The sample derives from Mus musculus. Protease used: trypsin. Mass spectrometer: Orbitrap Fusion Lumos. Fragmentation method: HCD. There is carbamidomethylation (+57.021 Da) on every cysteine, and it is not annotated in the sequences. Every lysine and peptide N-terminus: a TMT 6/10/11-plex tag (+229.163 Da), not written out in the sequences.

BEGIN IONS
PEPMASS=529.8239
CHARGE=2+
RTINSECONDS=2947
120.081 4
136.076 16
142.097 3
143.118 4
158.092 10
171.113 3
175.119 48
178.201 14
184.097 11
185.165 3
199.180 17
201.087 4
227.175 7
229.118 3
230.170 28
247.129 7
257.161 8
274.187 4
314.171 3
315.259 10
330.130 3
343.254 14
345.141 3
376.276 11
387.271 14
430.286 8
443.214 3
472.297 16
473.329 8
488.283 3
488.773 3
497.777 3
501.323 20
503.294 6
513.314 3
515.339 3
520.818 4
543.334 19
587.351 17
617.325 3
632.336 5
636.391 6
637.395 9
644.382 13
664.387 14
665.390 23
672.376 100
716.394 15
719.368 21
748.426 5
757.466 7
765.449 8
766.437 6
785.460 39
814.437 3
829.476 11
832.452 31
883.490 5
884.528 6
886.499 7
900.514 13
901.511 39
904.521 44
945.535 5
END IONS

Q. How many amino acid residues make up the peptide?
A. 7 residues in total.

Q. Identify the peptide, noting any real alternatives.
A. LEAEIVR (99%)

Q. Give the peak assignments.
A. 175.119 = y1; 274.187 = y2; 387.271 = y3; 587.351 = y5; 716.394 = y6; 343.254 = b1; 472.297 = b2; 543.334 = b3; 672.376 = b4; 785.460 = b5; 884.528 = b6; 158.092 = y1-NH3; 257.161 = y2-NH3; 315.259 = a1; 515.339 = a3; 644.382 = a4; 757.466 = a5; 520.818 = prec-H2O^2; 201.087 = internal EA; 314.171 = internal AEI; 330.130 = internal EAE; 443.214 = internal EAEI; 230.170 = cleaved tag